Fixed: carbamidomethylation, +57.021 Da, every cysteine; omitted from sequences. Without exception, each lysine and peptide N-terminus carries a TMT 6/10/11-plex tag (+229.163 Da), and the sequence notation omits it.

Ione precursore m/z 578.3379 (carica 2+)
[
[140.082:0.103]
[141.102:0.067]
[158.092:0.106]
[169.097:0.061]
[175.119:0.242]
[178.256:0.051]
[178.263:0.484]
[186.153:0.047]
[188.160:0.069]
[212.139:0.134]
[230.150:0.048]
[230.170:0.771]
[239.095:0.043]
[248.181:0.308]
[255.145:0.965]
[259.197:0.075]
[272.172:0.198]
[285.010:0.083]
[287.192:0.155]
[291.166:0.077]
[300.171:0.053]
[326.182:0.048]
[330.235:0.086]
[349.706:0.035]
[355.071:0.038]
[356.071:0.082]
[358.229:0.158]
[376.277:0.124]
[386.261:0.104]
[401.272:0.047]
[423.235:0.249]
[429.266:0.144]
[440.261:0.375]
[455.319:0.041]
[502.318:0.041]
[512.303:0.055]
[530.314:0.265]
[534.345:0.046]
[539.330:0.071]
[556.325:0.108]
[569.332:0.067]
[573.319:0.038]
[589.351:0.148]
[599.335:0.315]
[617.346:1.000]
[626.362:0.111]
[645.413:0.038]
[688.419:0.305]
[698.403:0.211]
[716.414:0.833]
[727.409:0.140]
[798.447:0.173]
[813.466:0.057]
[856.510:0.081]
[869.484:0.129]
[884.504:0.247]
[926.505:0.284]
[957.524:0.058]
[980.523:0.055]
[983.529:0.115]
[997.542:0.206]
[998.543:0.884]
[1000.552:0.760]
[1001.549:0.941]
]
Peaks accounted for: b5 at 617.346, y2-17 at 255.145, b6 at 716.414, cleaved tag at 230.170, y4 at 440.261, b5-18 at 599.335, a6 at 688.419, b4 at 530.314, y4-17 at 423.235, b8 at 884.504, y1 at 175.119, b6-18 at 698.403, y2 at 272.172, y8 at 798.447, b2 at 358.229, b1 at 287.192, a5 at 589.351, b3 at 429.266, y7 at 727.409, y9 at 869.484, y6 at 626.362, y1-17 at 158.092, a2 at 330.235, a8 at 856.510, a1 at 259.197, y5 at 539.330, PA-28 internal at 141.102, p-18^2 at 569.332, PA internal at 169.097, b7 at 813.466, b4-18 at 512.303, y3-17 at 326.182, a3 at 401.272, a4 at 502.318
Call: GAATSVPAPR
Match probability: 0.99
Modifications: only the fixed ones
Molecular formula: C47[13C]4H87N14[15N]O15
Error: +0.2 ppm
Matched intensity: 59%
Bond coverage: 9 of 9
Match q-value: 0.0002
Measured neutral mass: 1154.661 Da
Order not fixed by the main ion series: none

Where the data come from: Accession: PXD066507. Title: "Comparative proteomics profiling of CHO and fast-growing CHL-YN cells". The biological source of the sample is Cricetulus griseus. The sample: tmt channels: CHO-K1-IgG cells, CHL-YN-IgG cells, lung tissue (triplicates); fraction: 12. Proteins were digested with trypsin. Acquisition: HCD on Orbitrap Fusion Lumos.